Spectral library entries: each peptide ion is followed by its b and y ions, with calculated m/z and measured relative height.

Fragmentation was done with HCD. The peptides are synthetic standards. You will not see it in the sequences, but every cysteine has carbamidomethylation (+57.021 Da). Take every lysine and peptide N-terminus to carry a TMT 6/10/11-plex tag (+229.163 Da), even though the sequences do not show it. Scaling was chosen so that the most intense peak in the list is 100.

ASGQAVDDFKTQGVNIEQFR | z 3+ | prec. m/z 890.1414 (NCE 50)
175.119	70	y1
290.148	1	y4++
301.207	68	b1
322.187	17	y2
388.239	44	b2
445.261	42	b3
450.246	32	y3
573.319	100	b4
579.289	11	y4
596.309	3	y10++
644.357	55	b5
692.373	8	y5
739.406	3	b10++
743.425	13	b6
789.930	2	b11++
806.416	8	y6
853.959	2	b12++
858.452	20	b7
882.470	2	b13++
905.484	4	y7
962.505	9	y8
963.500	5	y14++
973.479	33	b8
1090.564	5	y9
1191.612	6	y10

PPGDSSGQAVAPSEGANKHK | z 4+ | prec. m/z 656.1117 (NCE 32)
376.276	2	y1
475.945	21	y9+++
499.624	12	y10+++
513.335	2	y2
556.851	7	y6++
596.324	5	b4
621.372	4	y7++
664.888	6	y8++
683.356	4	b5
713.414	100	y9++
748.933	44	y10++
770.388	6	b6
798.467	15	y11++
827.410	5	b7
833.986	8	y12++
955.468	6	b8
1026.505	12	b9
1125.574	3	b10
1196.611	3	b11

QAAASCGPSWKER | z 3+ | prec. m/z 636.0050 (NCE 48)
175.119	98	y1
304.162	11	y2
358.229	100	b1
424.253	2	y4++
429.266	88	b2
500.303	97	b3
516.295	3	y6++
544.806	3	y7++
571.340	51	b4
624.821	3	y8++
658.372	19	b5
661.419	4	y3
668.337	3	y9++
739.375	2	y11++
774.893	2	y12++
818.403	7	b6
934.531	3	y5
1031.583	6	y6
1059.509	3	b9
1088.605	4	y7
1248.636	2	y8
1335.668	4	y9
1548.779	2	y12

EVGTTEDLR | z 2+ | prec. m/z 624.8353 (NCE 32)
175.119	8	y1
288.203	100	y2
359.213	9	b1
403.230	3	y3
458.281	5	b2
515.303	2	b3
616.350	8	b4
717.398	3	b5
791.389	4	y7
846.441	4	b6
890.458	5	y8
961.468	72	b7
1074.552	4	b8

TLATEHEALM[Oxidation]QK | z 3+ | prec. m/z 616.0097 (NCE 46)
331.218	27	b1
376.276	35	y1
441.748	35	b6++
444.302	36	b2
504.334	25	y2
506.269	20	b7++
515.339	53	b3
541.788	6	b8++
616.387	50	b4
651.370	2	y3
745.429	100	b5
882.488	4	b6
1011.531	1	b7